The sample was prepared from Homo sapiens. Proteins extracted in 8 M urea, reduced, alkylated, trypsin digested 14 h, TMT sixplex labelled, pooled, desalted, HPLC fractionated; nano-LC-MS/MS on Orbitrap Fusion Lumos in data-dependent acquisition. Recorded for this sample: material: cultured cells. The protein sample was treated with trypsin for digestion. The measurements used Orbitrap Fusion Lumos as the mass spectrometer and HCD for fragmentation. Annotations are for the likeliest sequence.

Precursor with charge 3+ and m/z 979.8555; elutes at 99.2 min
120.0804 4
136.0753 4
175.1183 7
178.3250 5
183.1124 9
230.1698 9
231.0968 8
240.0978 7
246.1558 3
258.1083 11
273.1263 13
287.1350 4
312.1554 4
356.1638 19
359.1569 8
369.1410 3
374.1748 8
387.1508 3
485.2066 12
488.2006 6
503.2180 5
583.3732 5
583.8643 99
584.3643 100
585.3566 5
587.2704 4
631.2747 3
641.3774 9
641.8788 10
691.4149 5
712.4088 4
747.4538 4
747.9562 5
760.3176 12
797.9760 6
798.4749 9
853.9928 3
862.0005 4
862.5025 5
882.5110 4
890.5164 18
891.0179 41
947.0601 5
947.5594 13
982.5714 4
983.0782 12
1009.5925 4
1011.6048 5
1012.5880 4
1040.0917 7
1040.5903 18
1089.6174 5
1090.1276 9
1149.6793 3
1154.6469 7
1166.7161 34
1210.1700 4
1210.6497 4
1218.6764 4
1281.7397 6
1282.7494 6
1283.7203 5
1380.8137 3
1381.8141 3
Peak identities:
175.1183,y_1
230.1698,intact tag
231.0968,internal TE
240.0978,internal EQ-H2O
246.1558,y_2
258.1083,internal EQ
273.1263,b_2
287.1350,internal GQT
312.1554,internal VDP
356.1638,b_3-H2O
359.1569,internal TEQ
369.1410,internal EQE-H2O
374.1748,b_3
387.1508,internal EQE
485.2066,b_4-H2O
488.2006,internal TEQE
503.2180,b_4
583.3732,internal PK(tmt)Q
583.8643,y_8++
584.3643,y_8++ 13C
631.2747,b_5
641.3774,y_9++
641.8788,y_9++ 13C
712.4088,y_6
747.4538,y_11++
747.9562,y_11++ 13C
760.3176,b_6
797.9760,y_12++
798.4749,y_12++ 13C
862.0005,y_13++
862.5025,y_13++ 13C
890.5164,y_14++
947.0601,y_15++
982.5714,y_16++
1040.0917,y_17++
1089.6174,y_18++
1090.1276,y_18++ 13C
1166.7161,y_8
1281.7397,y_9
1282.7494,y_9 13C
1380.8137,y_10
1381.8141,y_10 13C
Proposed sequence: (ac)-MVTEQEVDAIGQTLVDPK(tmt)QPLQAR
ID confidence: 99%
PTMs: acetylation on the N-terminus and a TMT 6/10/11-plex tag on K18
Calculated monoisotopic mass: 2936.5480 Da
Intensity explained: 75%
Bond coverage: 18 of 23
Protein match: Deoxyhypusine hydroxylase (DOHH, Q9BU89)
Protein positions: 1-24
Protein's organism: Homo sapiens